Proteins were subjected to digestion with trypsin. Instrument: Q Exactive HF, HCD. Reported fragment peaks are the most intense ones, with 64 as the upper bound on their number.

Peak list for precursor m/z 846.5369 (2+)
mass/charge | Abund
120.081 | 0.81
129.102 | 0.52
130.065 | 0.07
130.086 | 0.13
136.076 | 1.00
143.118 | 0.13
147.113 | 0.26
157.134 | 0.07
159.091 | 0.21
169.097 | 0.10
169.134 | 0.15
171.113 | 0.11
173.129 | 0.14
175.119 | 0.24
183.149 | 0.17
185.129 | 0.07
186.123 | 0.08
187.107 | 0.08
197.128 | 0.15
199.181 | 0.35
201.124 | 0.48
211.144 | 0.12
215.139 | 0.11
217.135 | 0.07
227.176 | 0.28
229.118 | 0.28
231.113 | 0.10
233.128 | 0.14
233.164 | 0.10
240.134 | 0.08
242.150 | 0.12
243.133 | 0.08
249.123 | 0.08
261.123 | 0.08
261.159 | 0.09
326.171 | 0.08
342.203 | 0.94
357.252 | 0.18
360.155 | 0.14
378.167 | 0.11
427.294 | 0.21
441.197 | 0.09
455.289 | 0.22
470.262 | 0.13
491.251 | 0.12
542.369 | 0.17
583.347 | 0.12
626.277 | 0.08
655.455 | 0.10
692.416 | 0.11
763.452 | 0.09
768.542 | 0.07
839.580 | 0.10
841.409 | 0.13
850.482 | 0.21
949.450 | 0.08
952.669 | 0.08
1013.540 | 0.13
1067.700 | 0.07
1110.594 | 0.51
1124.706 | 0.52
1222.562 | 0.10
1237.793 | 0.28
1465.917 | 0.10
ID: LLDIIGDLALIGKPIK, very strong
Mods: none; Chemical formula: C80H142N18O21; Bonds covered: 12 of 15; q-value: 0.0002; Precursor neutral mass: 1691.059 Da
Peak annotations: y1-H2O 129.102; y1-NH3 130.086; y1 147.113; a2 199.181; b2 227.176; b3 342.203; y3 357.252; a4 427.294; b4 455.289; y5 542.369; y6 655.455; y7 768.542; y8 839.580; y9 952.669; y10 1067.700; y11 1124.706; y12 1237.793; y14 1465.917